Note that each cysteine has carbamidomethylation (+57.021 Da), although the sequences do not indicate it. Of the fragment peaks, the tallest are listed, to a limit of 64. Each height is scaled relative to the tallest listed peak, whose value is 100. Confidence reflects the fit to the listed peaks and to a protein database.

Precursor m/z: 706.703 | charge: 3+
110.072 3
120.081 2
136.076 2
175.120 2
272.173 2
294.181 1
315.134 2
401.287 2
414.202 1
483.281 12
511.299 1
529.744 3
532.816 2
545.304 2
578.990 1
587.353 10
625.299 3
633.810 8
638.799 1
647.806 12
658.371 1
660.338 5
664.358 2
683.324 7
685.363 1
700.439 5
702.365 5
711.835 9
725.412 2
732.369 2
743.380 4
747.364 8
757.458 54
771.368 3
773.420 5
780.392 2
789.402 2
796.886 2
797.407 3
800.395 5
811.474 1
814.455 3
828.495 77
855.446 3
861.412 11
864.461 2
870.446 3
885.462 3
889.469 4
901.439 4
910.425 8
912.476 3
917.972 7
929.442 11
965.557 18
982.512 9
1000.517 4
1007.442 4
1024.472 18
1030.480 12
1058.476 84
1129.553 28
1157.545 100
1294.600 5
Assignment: GLEQLALVNGVNYSDLEQR 0.90
Modifications: none
Cleavages seen: 9 of 18
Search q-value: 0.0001
Protein: Branchpoint-bridging protein (BN1205_099960, B6K9F2)
Protein's organism: Toxoplasma gondii
Observed mass: 2117.087 Da
Residues the ladder does not order: G1-L5, A6-L7, N9-V11, L16-Q18
Fragment annotation:
1024.472  y8
647.806  y11^2
747.364  y6
910.425  y7
1294.600  y11
660.338  y5
1007.442  y8-NH3
175.120  y1
789.402  y14^2
545.304  y4
725.412  b7
136.076  imm Y
780.392  y14-H2O^2
414.202  y3-H2O
638.799  y11-H2O^2

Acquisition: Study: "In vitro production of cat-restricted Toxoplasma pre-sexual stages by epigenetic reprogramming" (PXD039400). The study's record names Homo sapiens and Toxoplasma gondii RH. Recorded for this sample: strain: RH AP2XII-1 mAID / AP2XI-2 mAID; material: infected human foreskin fibroblast cells; genotype: AP2XII-1 and AP2XI-2 conditional double knockdown (auxin-inducible degron); treatment: indole-3-acetic acid (AP2 depletion); time: 48 h; medium: DMEM with 10% fetal bovine serum. The digesting enzyme was trypsin. Instrument of acquisition: Q Exactive HF.